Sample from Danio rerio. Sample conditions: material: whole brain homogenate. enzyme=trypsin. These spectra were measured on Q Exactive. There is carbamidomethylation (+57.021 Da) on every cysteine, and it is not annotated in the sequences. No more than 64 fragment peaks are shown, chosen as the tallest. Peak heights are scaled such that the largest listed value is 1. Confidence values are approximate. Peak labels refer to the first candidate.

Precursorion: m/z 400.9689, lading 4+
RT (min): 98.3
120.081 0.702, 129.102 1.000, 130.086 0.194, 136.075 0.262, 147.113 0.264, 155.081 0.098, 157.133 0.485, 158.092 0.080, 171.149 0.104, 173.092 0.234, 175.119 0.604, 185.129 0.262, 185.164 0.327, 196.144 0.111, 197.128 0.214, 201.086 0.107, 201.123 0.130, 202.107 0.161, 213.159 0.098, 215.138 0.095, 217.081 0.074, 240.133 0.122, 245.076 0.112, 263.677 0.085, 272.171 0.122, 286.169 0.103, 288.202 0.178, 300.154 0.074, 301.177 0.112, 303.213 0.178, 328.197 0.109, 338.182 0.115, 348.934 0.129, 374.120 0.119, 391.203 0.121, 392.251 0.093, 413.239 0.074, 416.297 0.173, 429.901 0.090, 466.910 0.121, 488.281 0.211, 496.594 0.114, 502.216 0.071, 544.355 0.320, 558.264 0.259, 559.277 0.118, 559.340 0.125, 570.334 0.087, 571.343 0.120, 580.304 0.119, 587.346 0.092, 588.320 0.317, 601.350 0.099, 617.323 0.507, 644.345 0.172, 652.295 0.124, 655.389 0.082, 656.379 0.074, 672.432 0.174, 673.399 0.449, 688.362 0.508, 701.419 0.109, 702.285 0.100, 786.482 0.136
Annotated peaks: a2 157.133 | y1-NH3 158.092 | y1 175.119 | b2 185.129 | y2 303.213 | y5-H2O 2+ 328.197 | int DEE 374.120 | y3 416.297 | y10 3+ 429.901 | y12 3+ 496.594 | int EKDE 502.216 | y4 544.355 | y9 2+ 580.304 | y10 2+ 644.345 | y5-H2O 655.389 | y5 673.399 | y6 786.482
Sequence: LAEKDEEIEQIKR [very strong]
Modifications: none | Theoretical neutral mass: 1599.8468 Da | Share of listed intensity explained: 29% | Bonds covered: 10 of 12 | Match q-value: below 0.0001 | Order not shown by the fragments: D5-E7